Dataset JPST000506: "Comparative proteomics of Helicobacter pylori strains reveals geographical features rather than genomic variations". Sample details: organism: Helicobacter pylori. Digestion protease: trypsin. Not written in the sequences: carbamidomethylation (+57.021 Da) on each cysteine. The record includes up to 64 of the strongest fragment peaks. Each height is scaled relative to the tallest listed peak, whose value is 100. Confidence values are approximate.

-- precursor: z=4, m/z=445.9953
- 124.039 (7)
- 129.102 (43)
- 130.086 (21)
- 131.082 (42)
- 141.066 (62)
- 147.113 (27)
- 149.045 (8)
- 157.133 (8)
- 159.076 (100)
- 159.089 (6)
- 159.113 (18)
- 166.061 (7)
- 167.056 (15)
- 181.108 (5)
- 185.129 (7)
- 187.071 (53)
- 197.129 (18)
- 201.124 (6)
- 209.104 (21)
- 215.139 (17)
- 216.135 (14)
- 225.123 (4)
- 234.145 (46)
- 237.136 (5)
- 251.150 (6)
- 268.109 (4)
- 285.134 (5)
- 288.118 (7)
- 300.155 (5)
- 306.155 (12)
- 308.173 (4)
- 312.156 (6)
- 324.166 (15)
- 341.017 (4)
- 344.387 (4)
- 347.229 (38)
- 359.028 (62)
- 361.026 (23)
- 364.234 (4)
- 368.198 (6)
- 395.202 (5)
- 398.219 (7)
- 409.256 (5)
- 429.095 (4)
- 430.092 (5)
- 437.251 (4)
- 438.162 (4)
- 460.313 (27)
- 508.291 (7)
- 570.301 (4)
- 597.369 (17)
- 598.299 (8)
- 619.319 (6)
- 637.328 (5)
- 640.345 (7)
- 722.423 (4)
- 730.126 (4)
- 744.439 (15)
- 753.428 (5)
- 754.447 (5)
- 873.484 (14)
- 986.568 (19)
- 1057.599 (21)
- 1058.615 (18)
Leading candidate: TGELSVHALEFHILSK - 0.99
Modifications: none | Formula: C81H129N21O24 | Calculated monoisotopic mass: 1779.9519 Da | Mass error: +0.1 ppm | Share of listed intensity explained: 70% | Backbone bonds with an ion: 11 of 15 | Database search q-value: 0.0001 | Neutral mass: 1779.952 Da | Order not shown by the fragments: T1-G2, L4-H7
Explained peaks: y1 +K (147.113); y2 +S (234.145); y3 +L (347.229); y4 +I (460.313); y5 +H (597.369); y6 +F (744.439); y7 +E (873.484); y8 +L (986.568); y9 +A (1057.599); b2 +TG (159.076); b3 +E (288.118); y1-H2O (129.102); y1-NH3 (130.086); y2-H2O (216.135); b2-H2O (141.066); a2 (131.082); int(AL-CO) (157.133); int(HA-CO) (181.108); int(AL) (185.129); int(GE) (187.071); int(LS) (201.124); int(HA) (209.104); int(VH) (237.136); int(HI) (251.150); int(FH) (285.134); int(GEL) (300.155); int(SVH-H2O) (306.155); int(VHA) (308.173); int(SVH) (324.166); int(HIL) (364.234); int(SVHA) (395.202); int(FHI) (398.219); int(LSVH) (437.251)